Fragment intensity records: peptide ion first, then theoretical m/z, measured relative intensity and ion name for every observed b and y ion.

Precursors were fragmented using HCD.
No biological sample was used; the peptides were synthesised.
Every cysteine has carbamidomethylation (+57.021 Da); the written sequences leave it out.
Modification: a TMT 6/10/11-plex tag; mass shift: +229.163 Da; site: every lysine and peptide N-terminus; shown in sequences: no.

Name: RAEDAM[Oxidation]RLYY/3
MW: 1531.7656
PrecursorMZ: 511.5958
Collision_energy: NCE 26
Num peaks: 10
182.081 25 y1
193.639 5 b1++
293.679 14 b3++
345.145 10 y2
351.193 100 b4++
386.711 6 b5++
460.229 4 b6++
614.330 7 y4
832.402 20 y6
947.429 5 y7

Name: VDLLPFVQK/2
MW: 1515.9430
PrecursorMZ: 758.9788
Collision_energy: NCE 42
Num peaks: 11
329.239 13 b1
376.276 21 y1
444.266 100 b2
504.334 18 y2
557.350 43 b3
603.403 9 y3
670.434 20 b4
767.486 2 b5
847.524 17 y5
914.555 2 b6
960.608 1 y6

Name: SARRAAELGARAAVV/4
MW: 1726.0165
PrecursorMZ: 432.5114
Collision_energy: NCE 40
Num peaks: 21
118.086 39 y1
217.155 5 y2
234.152 17 b4+++
281.510 5 b6+++
317.202 5 b1
324.524 27 b7+++
350.724 6 b4++
381.226 9 b9+++
388.239 4 b2
404.905 9 b10+++
421.762 6 b6++
443.261 20 y9++
456.939 100 b11+++
480.618 36 b12+++
486.283 21 b7++
504.297 31 b13+++
571.336 14 b9++
606.854 25 b10++
643.389 19 y7
756.473 8 y8
885.515 5 y9

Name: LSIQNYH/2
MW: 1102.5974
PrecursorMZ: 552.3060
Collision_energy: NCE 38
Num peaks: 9
156.077 100 y1
319.140 14 y2
343.254 14 b1
430.286 34 b2
433.183 4 y3
543.370 35 b3
671.429 47 b4
785.472 55 b5
948.535 14 b6

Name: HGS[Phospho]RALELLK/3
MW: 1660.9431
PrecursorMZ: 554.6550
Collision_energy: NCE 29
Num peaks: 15
301.726 7 y3++
367.229 13 b1
374.179 10 b4++
376.276 100 y1
409.697 11 b5++
466.239 41 b6++
489.360 100 y2
530.761 63 b7++
536.358 59 y7++
587.303 37 b8++
602.444 76 y3
643.845 21 b9++
731.486 40 y4
844.570 20 y5
915.608 20 y6

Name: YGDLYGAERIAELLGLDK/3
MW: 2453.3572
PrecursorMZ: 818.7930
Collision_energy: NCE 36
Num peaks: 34
376.276 100 y1
393.234 16 b1
450.255 6 b2
491.303 17 y2
565.282 75 b3
604.387 9 y3
627.819 18 b9++
661.408 45 y4
678.366 15 b4
678.924 15 y10++
684.361 5 b10++
719.880 5 b11++
743.446 1 y11++
774.492 25 y5
778.964 1 y12++
784.401 26 b12++
807.475 8 y13++
840.943 11 b13++
841.429 28 b5
887.576 21 y6
889.006 7 y14++
897.485 8 b14++
898.451 15 b6
925.996 8 b15++
945.549 55 y15++
969.488 14 b7
982.538 7 b16++
1003.062 3 y16++
1016.619 9 y7
1031.573 17 y17++
1040.052 46 b17++
1087.656 14 y8
1098.531 13 b8
1200.740 9 y9

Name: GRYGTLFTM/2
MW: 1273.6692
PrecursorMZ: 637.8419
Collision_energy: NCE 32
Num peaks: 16
150.058 27 y1
251.106 61 y2
287.192 2 b1
332.192 3 b4++
382.716 15 b5++
398.174 5 y3
439.258 34 b6++
443.293 5 b2
512.792 100 b7++
563.316 99 b8++
663.378 2 b4
764.425 7 b5
877.509 29 b6
988.492 3 y8
1024.578 34 b7
1125.625 7 b8

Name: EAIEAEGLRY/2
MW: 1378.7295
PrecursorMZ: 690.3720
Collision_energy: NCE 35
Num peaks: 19
182.081 7 y1
338.182 12 y2
359.213 81 b1
430.250 75 b2
451.266 4 y3
508.288 91 y4
511.269 2 y9++
543.334 62 b3
599.835 46 b9++
637.330 8 y5
672.377 100 b4
708.367 58 y6
743.414 60 b5
837.410 23 y7
872.456 51 b6
929.478 61 b7
950.494 16 y8
1021.531 39 y9
1042.562 15 b8

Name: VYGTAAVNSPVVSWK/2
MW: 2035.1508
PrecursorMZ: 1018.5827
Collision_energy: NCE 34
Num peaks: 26
329.239 81 b1
376.276 63 y1
492.302 41 b2
549.323 24 b3
562.355 49 y2
649.387 100 y3
650.371 56 b4
721.408 58 b5
748.456 37 y4
792.445 76 b6
847.524 5 y5
891.514 58 b7
944.577 62 y6
1005.557 39 b8
1031.609 36 y7
1092.589 43 b9
1145.652 48 y8
1244.720 25 y9
1288.710 16 b11
1315.757 24 y10
1386.794 14 y11
1387.778 25 b12
1474.810 8 b13
1487.842 5 y12
1544.863 13 y13
1707.927 12 y14

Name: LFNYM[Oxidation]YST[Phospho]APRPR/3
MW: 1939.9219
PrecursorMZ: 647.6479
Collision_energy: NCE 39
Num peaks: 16
175.119 17 y1
263.166 52 y4++
272.172 27 y2
298.685 66 y5++
343.254 28 b1
428.273 1 y3
490.323 23 b2
514.240 4 y8++
525.326 21 y4
596.363 10 y5
604.366 100 b3
767.429 60 b4
864.409 1 y7
914.464 12 b5
1027.472 5 y8
1077.528 2 b6

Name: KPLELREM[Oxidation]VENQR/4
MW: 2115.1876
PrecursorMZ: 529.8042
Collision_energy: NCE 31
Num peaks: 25
175.119 16 y1
294.218 84 b1++
303.178 3 y2
342.744 2 b2++
396.687 1 y6++
399.286 11 b3++
417.220 14 y3
442.283 4 b7+++
463.807 100 b4++
491.295 6 b8+++
520.349 6 b5++
524.318 7 b9+++
546.263 13 y4
567.332 12 b10+++
587.428 6 b1
595.801 71 y9++
605.346 14 b11+++
645.331 10 y5
648.033 13 b12+++
660.322 4 y10++
716.864 3 y11++
765.391 61 y12++
792.367 3 y6
907.516 2 b11++
921.409 3 y7

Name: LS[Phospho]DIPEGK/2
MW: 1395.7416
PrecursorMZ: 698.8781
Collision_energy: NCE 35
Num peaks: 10
343.254 14 b1
376.276 8 y1
433.297 16 y2
510.253 2 b2
562.340 3 y3
625.280 15 b3
659.393 100 y4
738.364 9 b4
772.477 21 y5
887.504 5 y6

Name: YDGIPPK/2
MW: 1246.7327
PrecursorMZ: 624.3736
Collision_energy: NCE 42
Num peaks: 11
376.276 86 y1
393.234 14 b1
473.328 47 y2
508.260 47 b2
565.282 74 b3
570.381 100 y3
678.366 33 b4
683.465 1 y4
740.487 3 y5
775.419 2 b5
855.514 2 y6